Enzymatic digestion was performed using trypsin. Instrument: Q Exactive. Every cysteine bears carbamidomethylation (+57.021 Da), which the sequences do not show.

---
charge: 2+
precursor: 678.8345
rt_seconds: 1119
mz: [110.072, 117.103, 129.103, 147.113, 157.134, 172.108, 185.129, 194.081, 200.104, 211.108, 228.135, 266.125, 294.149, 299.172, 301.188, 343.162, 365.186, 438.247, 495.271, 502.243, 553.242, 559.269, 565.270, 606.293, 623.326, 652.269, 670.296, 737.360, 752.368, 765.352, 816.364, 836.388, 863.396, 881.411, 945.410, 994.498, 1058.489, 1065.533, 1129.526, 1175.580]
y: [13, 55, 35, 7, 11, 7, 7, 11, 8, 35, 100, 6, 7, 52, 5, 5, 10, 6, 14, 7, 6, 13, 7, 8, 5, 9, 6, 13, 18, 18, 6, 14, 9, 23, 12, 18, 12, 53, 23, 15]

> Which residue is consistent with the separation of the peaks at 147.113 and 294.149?
Measured gap 147.036 versus residue mass 147.035: a match to methionine (M) with oxidation.

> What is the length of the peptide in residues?
12 residues.

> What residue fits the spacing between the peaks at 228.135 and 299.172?
Subtraction gives 71.037, which matches the residue mass of alanine (A) (71.037).

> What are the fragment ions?
Imm-H 110.072; y1-H2O 129.103; y1 147.113; int(AL-CO) 157.134; int(QA-CO) 172.108; int(AL) 185.129; int(QA) 200.104; b2-NH3 211.108; b2 228.135; int(GHA) 266.125; y2 294.149; b3 299.172; y3-CH4SO 301.188; y3 365.186; y4-CH4SO 438.247; y5-CH4SO 495.271; y4 502.243; y5 559.269; y10²⁺ 565.270; y6-CH4SO 623.326; y6-NH3 670.296; y7-CH4SO 752.368; y7 816.364; y8-CH4SO 881.411; y8 945.410; y9-CH4SO 994.498; y9 1058.489; y10-CH4SO 1065.533; y10 1129.526

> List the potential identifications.
VQALEEQGHAM(+15.99)K
P(correct): 0.99

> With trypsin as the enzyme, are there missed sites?
The peptide contains none.

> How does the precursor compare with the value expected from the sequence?
Calc. m/z 678.8325, error +3.0 ppm.